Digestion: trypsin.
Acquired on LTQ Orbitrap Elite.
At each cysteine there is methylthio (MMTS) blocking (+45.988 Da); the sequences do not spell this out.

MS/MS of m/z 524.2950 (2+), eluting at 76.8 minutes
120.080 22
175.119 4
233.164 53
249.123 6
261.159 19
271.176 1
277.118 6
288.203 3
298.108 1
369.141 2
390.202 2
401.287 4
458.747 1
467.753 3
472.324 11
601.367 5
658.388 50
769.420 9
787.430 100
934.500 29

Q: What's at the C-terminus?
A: Residue: arginine (R).

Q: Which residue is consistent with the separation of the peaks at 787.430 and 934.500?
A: The distance between the peaks is 147.070, which fits the residue mass of phenylalanine (F), 147.068.

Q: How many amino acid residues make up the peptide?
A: Number of residues: 9.

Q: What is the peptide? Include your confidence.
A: {"LFEGEALIR": "99%"}

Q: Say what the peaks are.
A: y7 787.430, a2 233.164, y6 658.388, y8 934.500, Imm-F 120.080, b2 261.159, y4 472.324, y7-H2O 769.420, int. FE 277.118, int. FE-CO 249.123, y5 601.367, y1 175.119, y3 401.287, y2 288.203, y8++ 467.753, b3 390.202, y8-H2O++ 458.747, y2-NH3 271.176

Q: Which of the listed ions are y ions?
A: y1, y2, y3, y4, y5, y6, y7 and y8.

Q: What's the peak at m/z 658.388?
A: Peak m/z 658.388 -> y6: the last 6 residues (GEALIR), charge 1+.

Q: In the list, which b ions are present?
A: b2 and b3.